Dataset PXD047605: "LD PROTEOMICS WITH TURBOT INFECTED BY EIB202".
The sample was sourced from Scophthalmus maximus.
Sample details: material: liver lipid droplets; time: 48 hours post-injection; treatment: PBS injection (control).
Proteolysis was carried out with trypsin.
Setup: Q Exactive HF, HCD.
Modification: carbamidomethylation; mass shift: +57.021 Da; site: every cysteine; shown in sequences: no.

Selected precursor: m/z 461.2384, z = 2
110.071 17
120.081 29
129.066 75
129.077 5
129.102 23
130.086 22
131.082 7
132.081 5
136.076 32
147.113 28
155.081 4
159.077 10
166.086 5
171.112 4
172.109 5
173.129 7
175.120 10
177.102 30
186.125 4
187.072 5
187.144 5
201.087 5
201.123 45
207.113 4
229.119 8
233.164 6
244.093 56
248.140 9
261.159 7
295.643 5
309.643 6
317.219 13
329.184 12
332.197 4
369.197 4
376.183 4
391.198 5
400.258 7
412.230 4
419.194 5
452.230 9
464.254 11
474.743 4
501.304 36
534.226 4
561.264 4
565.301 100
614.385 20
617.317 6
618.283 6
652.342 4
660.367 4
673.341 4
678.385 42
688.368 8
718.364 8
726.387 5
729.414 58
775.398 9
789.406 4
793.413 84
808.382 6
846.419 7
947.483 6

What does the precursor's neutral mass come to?
920.462 Da, i.e. (m/z − 1.00728) × 2.

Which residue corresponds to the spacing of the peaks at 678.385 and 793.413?
The two peaks differ by 115.028; this matches aspartate (D), residue mass 115.027.

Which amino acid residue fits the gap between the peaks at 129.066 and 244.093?
Spacing 115.027 -> aspartate (D), residue mass 115.027.

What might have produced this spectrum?
- GADITM[Oxidation]GLK 0.99

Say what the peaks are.
129.066 (b2) | 129.102 (y1-H2O) | 130.086 (y1-NH3) | 147.113 (y1) | 159.077 (int AD-CO) | 171.112 (int GL) | 187.072 (int AD) | 201.123 (int DI-CO) | 229.119 (int DI) | 244.093 (b3) | 317.219 (y3) | 400.258 (y4-CH4SO) | 419.194 (int ITM[Oxidation]G) | 452.230 (parent-H2O++) | 464.254 (y4) | 501.304 (y5-CH4SO) | 565.301 (y5) | 614.385 (y6-CH4SO) | 678.385 (y6) | 729.414 (y7-CH4SO) | 775.398 (y7-H2O) | 793.413 (y7)